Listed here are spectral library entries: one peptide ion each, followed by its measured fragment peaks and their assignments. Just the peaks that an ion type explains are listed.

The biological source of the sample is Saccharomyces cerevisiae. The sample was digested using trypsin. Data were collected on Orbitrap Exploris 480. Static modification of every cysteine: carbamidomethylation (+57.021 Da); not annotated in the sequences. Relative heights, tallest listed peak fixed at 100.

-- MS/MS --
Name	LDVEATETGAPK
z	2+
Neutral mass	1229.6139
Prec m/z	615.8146
m/z;abundance;ion
129.102;12;y1-H2O
147.113;8;y1
187.107;10;int(DV-CO)
201.124;42;a2
215.102;8;int(DV)
226.154;11;y2-H2O
229.118;90;b2
244.166;59;y2
300.156;9;int(VEA)
300.193;7;a3
315.205;9;y3
328.188;13;b3
344.144;6;int(DVE)
372.223;14;y4
415.182;5;int(DVEA)
473.273;23;y5
602.314;13;y6
703.360;52;y7
756.389;9;y8-H2O
774.397;100;y8
885.434;18;y9-H2O
903.442;83;y9
1002.505;37;y10
1117.540;31;y11
Confidence in the match: 99%